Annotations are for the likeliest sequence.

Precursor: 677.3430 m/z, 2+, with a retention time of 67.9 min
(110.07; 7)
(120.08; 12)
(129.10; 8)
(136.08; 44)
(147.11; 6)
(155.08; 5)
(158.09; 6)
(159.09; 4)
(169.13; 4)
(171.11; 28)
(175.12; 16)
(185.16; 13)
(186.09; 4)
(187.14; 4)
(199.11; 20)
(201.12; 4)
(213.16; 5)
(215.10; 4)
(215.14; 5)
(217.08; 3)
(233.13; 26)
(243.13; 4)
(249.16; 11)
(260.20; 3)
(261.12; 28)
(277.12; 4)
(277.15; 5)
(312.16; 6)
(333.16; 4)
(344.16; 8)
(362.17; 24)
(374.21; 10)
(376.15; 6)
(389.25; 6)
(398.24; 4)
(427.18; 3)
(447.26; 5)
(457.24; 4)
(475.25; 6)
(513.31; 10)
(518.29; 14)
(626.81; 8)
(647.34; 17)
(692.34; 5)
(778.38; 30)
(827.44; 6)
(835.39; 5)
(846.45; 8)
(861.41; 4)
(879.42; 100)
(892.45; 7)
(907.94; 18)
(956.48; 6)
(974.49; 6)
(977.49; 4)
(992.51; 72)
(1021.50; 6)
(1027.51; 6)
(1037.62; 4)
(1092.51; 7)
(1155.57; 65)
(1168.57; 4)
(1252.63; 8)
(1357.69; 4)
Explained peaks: 175.12 y1; 389.25 y3; 518.29 y4; 647.34 y5; 778.38 y6; 879.42 y7; 992.51 y8; 1155.57 y9; 1252.63 y10; 626.81 y10++; 199.11 b2; 362.17 b3; 475.25 b4; 158.09 y1-NH3; 861.41 y7-H2O; 974.49 y8-H2O; 344.16 b3-H2O; 457.24 b4-H2O; 171.11 a2; 447.26 a4; 187.14 int LT-CO; 215.14 int LT; 233.13 int PY-CO; 243.13 int EI; 249.16 int YL-CO; 261.12 int PY; 277.15 int YL; 374.21 int PYL; 136.08 Y immonium
Hits:
#1 TPYLTMEEITR [0.99]
Mods: none
Elemental formula: C59H96N14O20S
Calculated mass: 1352.6646 Da
Precursor mass error: +5.1 ppm
Matched intensity: 73%
Bonds covered: 9 of 10
Protein: Protein THEMIS (THEMIS, Q8N1K5)
Location: 93-103
Organism: Homo sapiens
Neutral mass: 1352.671 Da

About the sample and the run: The sample derives from Homo sapiens. Sample details: clinical group: histologically normal; time: adult; material: CD8+ T cells; extract: SDS-PAGE gel protein fractionation; method: gel fractionation, LTQ Orbitrap Elite; fraction: 10. The proteins underwent trypsin digestion. Fragmentation | HCD.